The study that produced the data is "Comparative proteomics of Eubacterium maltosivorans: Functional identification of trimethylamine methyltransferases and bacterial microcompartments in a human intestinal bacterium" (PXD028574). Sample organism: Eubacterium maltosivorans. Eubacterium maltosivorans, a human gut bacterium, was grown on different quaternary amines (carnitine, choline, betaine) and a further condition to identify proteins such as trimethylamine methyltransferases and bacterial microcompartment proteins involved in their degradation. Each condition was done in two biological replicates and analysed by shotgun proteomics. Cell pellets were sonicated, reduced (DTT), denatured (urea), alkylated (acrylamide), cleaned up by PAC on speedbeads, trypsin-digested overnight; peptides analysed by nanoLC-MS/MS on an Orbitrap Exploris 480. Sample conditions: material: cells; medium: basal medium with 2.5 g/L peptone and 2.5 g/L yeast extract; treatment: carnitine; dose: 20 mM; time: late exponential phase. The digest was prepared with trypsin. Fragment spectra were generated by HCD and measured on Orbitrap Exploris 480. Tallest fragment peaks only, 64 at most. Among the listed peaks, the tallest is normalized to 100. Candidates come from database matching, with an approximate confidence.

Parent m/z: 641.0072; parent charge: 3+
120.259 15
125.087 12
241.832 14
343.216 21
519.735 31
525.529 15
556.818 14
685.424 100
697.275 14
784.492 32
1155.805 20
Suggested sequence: M(ox)QDKYLNEVVPALKEK
Confidence in the match: 60%
Matched peaks: [(685.424, "y6"), (343.216, "y6 2+"), (784.492, "y7"), (519.735, "b8 2+")]